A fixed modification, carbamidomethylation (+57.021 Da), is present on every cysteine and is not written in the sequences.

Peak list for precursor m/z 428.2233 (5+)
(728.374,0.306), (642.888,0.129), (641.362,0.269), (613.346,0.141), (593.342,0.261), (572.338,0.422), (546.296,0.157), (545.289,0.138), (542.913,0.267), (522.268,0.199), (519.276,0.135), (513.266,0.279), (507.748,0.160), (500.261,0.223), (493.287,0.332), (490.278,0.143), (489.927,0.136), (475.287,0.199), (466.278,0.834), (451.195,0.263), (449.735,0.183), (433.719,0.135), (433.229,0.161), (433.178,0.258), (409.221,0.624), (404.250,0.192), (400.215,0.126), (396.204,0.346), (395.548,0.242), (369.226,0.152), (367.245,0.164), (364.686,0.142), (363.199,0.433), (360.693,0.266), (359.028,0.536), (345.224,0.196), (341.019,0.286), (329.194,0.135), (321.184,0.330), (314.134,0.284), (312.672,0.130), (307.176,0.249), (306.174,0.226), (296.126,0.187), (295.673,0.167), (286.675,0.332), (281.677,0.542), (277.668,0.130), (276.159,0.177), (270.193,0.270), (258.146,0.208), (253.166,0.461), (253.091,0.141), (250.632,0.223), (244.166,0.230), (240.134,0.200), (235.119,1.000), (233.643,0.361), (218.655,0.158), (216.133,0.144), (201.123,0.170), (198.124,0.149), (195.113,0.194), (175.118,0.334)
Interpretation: HPTDIRPPEQVKS(ph)PAKEK
Match confidence: 0.99
Modified residues: phosphorylation on S13
Theoretical neutral mass: 2136.0729 Da
Precursor mass error: +3.4 ppm
Intensity explained: 36%
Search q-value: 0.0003
Protein: Neurofilament heavy polypeptide (Nefh, P19246)
Neutral mass: 2136.080 Da
Ion assignments:
(728.374,0.306) (?), (642.888,0.129) (?), (641.362,0.269) (y6-H3PO4), (613.346,0.141) (?), (593.342,0.261) (?), (572.338,0.422) (y5), (546.296,0.157) (?), (545.289,0.138) (?), (542.913,0.267) (?), (522.268,0.199) (b9(2+)), (519.276,0.135) (?), (513.266,0.279) (b9-H2O(2+)), (507.748,0.160) (?), (500.261,0.223) (?), (493.287,0.332) (?), (490.278,0.143) (?), (489.927,0.136) (?), (475.287,0.199) (y4), (466.278,0.834) (?), (451.195,0.263) (b4), (449.735,0.183) (?), (433.719,0.135) (?), (433.229,0.161) (?), (433.178,0.258) (b4-H2O), (409.221,0.624) (b7(2+)), (404.250,0.192) (y3), (400.215,0.126) (b7-H2O(2+)), (396.204,0.346) (?), (395.548,0.242) (?), (369.226,0.152) (?), (367.245,0.164) (int IRP), (364.686,0.142) (?), (363.199,0.433) (?), (360.693,0.266) (b6(2+)), (359.028,0.536) (?), (345.224,0.196) (?), (341.019,0.286) (?), (329.194,0.135) (?), (321.184,0.330) (y6-H3PO4(2+)), (314.134,0.284) (int PTD), (312.672,0.130) (?), (307.176,0.249) (?), (306.174,0.226) (?), (296.126,0.187) (int PTD-H2O), (295.673,0.167) (?), (286.675,0.332) (y5(2+)), (281.677,0.542) (?), (277.668,0.130) (y5-H2O(2+)), (276.159,0.177) (y2), (270.193,0.270) (?), (258.146,0.208) (y2-H2O), (253.166,0.461) (?), (253.091,0.141) (?), (250.632,0.223) (?), (244.166,0.230) (?), (240.134,0.200) (?), (235.119,1.000) (b2), (233.643,0.361) (?), (218.655,0.158) (?), (216.133,0.144) (?), (201.123,0.170) (?), (198.124,0.149) (?), (195.113,0.194) (?), (175.118,0.334) (?)
Likely interfering peptide: SKEEQELHDIHSTR, charge 4, m/z 427.96; its peaks: y1 175.118, b2 216.133, y3 363.199, y4 500.261, y5 613.346, y6 728.374

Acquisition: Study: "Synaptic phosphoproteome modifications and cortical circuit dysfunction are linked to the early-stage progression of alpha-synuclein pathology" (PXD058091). The sample under study is from Mus musculus. Sample conditions: strain: C57; material: sensorimotor cortex homogenate; treatment: alpha-synuclein preformed fibrils; time: 3 months post-injection; extract: phosphopeptide enrichment (PolyMAC). Enzyme: trypsin. Data were collected with HCD fragmentation on Orbitrap Fusion Lumos.